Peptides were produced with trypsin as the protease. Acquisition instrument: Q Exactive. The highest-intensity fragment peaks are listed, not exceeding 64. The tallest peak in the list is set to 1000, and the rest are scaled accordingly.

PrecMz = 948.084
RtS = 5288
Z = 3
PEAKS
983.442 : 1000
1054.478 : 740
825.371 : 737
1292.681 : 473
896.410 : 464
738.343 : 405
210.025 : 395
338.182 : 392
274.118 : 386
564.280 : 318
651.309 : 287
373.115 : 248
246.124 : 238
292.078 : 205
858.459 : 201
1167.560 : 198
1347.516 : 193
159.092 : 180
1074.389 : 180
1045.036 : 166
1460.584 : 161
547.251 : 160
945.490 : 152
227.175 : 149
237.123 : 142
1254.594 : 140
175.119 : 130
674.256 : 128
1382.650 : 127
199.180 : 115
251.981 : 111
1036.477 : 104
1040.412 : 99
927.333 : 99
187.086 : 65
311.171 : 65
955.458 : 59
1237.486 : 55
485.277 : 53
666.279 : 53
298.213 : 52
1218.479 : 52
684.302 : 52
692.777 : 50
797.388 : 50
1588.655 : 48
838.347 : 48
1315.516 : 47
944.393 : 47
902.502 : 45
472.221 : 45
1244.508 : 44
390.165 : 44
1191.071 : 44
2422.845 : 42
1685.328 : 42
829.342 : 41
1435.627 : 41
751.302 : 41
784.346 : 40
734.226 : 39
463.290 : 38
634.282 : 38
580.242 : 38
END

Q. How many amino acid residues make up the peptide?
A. Number of residues: 26.

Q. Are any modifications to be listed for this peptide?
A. Yes. Modification(s): carbamidomethylation on C9.

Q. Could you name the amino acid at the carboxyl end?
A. Arginine, symbol R.

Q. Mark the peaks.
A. 159.092 [W immonium]; 175.119 [y1]; 246.124 [a2]; 274.118 [b2]; 338.182 [y2]; 390.165 [int. PEY]; 547.251 [y4-NH3]; 564.280 [y4]; 634.282 [y5-NH3]; 651.309 [y5]; 674.256 [b11(2+)]; 738.343 [y6]; 825.371 [y7]; 829.342 [b15-H2O(2+)]; 838.347 [b15(2+)]; 896.410 [y8]; 944.393 [b8]; 983.442 [y9]; 1036.477 [y10-H2O]; 1054.478 [y10]; 1167.560 [y11]; 1244.508 [b24-NH3(2+)]; 1254.594 [y12]; 1347.516 [b11]; 1382.650 [y14]; 1460.584 [b12]; 1588.655 [b14]

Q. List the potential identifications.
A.
#1 SWFGAEEHC[Carbamidomethyl]NELGASLASASSSPEYR	near certain

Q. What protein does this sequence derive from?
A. Type-2 ice-structuring protein (ISP2, B5X7T8), residues 103 to 128.

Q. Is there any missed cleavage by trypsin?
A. None present.